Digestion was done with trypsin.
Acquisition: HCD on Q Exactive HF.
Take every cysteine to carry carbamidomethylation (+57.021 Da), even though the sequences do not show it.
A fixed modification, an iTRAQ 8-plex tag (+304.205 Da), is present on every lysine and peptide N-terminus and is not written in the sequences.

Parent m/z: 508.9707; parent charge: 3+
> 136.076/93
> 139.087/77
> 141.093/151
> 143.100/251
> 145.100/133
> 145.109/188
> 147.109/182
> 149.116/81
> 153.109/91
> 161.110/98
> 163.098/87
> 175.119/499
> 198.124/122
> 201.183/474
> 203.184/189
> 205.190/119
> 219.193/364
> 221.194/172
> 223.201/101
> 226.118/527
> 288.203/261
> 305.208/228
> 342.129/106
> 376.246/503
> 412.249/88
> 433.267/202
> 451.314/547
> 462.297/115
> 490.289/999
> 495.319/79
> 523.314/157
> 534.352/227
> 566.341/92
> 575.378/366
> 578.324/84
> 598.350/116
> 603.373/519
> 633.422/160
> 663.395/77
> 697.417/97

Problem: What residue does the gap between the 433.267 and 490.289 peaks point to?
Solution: Measured gap 57.022 versus residue mass 57.021: a match to glycine (G).

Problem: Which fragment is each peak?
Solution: 451.314 y1 +K, 598.350 y2 +M(ox), 697.417 y3 +V, 376.246 b1 +A, 433.267 b2 +G, 490.289 b3 +G, 603.373 b4 +I, 534.352 y2-CH4SO, 633.422 y3-CH4SO, 462.297 a3, 575.378 a4, 305.208 tag ion

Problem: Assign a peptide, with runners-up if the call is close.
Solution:
#1 AGGIPQVM(ox)K | high